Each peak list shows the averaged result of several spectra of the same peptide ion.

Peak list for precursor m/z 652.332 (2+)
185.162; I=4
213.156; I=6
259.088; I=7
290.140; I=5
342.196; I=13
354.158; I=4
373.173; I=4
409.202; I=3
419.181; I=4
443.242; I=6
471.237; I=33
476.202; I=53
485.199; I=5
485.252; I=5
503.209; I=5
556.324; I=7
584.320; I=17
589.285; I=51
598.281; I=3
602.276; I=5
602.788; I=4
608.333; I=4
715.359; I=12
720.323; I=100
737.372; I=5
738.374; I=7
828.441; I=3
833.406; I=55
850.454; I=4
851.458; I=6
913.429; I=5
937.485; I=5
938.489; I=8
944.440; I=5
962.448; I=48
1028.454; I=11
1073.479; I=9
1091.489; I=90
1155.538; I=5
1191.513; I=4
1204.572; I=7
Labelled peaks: 290.140 [y2+ +DR], 419.181 [y3+ +E], 476.202 [y4+ +G], 589.285 [y5+ +I], 720.323 [y6+ +M], 833.406 [y7+ +I], 962.448 [y8+ +E], 1091.489 [y9+ +E], 1204.572 [y10+ +I], 602.788 [y10++], 213.156 [b2+ +VI], 342.196 [b3+ +E], 471.237 [b4+ +E], 584.320 [b5+ +I], 715.359 [b6+ +M], 828.441 [b7+ +I], 944.440 [y8-H2O+], 1073.479 [y9-H2O+], 185.162 [a2+], 443.242 [a4+], 556.324 [a5+], 259.088 [internal EE], 485.252 [internal IEEI], 503.209 [internal EEIM]
Interpretation: VIEEIMIGEDR [almost certain, 99%]
Mods: none | Molecular formula: C55H94N14O20S | Calculated mass: 1302.6490 Da | Bond coverage: 9 of 10 | Order taken from the database: D10-R11

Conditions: organism=Zea mays. Fragmentation = CID.